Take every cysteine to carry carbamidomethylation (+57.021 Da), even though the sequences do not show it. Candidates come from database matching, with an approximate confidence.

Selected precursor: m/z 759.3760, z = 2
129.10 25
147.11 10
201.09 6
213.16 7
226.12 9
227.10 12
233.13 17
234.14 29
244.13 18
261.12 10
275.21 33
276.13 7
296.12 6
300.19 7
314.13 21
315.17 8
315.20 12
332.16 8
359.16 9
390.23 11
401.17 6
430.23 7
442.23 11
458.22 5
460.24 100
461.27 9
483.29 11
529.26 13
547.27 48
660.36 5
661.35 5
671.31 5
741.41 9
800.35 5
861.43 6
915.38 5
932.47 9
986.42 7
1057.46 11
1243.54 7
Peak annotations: y1 at 147.11; y2 at 275.21; y3 at 390.23; y4 at 461.27; y6 at 661.35; y8 at 861.43; y9 at 932.47; b2 at 244.13; b3 at 359.16; b4 at 458.22; b12 at 1243.54; y1-H2O at 129.10; b2-H2O at 226.12; b2-NH3 at 227.10; a4 at 430.23; internal AN[+0.9840]K at 315.17; internal AEAE at 401.17
First choice: KDDVQAAEAEAN[+0.9840]KK
Match probability: 99%
Mods: deamidation on N12
Monoisotopic mass: 1516.7369 Da
Error: +0.3 ppm
Cleavages seen: 10 of 13
From protein: Neuromodulin (GAP43, P17677)
Protein positions: 56-69
Species: Homo sapiens
Neutral mass: 1516.737 Da
Order not shown by the fragments: K1-D2, A7-E8, A9-E10

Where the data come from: The biological source of the sample is Homo sapiens. Recorded for this sample: clinical group: histologically normal; time: fetal; material: brain; extract: basic reversed-phase peptide fractionation; method: basic reversed-phase fractionation, LTQ Orbitrap Elite; fraction: 21. Digestion: trypsin. MS/MS fragmentation: HCD.